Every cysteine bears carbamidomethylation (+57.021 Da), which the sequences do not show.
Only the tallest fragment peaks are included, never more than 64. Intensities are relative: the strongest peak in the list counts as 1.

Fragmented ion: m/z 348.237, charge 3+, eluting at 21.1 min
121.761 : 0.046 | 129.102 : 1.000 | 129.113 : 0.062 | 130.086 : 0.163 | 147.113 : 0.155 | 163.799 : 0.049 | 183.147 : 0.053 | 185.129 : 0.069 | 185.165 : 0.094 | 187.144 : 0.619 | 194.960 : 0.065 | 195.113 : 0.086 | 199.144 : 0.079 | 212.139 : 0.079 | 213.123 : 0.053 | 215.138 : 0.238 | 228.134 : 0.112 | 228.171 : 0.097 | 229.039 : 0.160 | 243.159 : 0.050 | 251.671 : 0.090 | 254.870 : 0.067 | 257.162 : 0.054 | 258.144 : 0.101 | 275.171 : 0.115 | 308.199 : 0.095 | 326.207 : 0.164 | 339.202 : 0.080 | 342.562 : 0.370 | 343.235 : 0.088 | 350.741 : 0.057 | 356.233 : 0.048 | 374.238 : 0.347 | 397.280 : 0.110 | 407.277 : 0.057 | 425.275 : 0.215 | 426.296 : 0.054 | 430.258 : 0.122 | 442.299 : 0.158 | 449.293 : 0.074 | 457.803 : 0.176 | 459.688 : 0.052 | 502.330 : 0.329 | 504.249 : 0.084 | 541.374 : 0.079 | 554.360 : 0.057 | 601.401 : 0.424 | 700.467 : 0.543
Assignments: 147.113 (y1 +K); 275.171 (y2 +Q); 374.238 (y3 +V); 502.330 (y4 +K); 251.671 (y4++); 601.401 (y5 +V); 700.467 (y6 +V); 350.741 (y6++); 407.277 (y7++ +L); 457.803 (y8++ +T); 343.235 (b3 +KTL); 442.299 (b4 +V); 541.374 (b5 +V); 129.102 (y1-H2O); 130.086 (y1-NH3); 257.162 (y2-H2O); 258.144 (y2-NH3); 243.159 (y4-NH3++); 449.293 (y8-NH3++); 212.139 (b2-H2O); 213.123 (b2-NH3); 326.207 (b3-NH3); 425.275 (b4-NH3); 342.562 (parent-NH3+++); 187.144 (int TL-CO); 199.144 (int VV); 215.138 (int TL); 228.134 (int VQ); 228.171 (int VK)
Likeliest peptide: KTLVVKVQK
Assignment confidence: firm
Modified residues: none
Formula: C48H91N13O12
Matched intensity: 81%
Backbone bonds with an ion: 8 of 8
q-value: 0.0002
Protein match: Sodium- and chloride-dependent GABA transporter 1 (SLC6A1, P30531)
Protein positions: 28-36
Precursor neutral mass: 1041.689 Da

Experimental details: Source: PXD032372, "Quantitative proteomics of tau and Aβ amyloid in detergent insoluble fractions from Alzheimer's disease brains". Organism(s): Homo sapiens. Sample details: material: frontal cortex; clinical group: Alzheimer's disease. Digest: Lys-N. Fragmentation by HCD; spectra measured on Orbitrap Eclipse.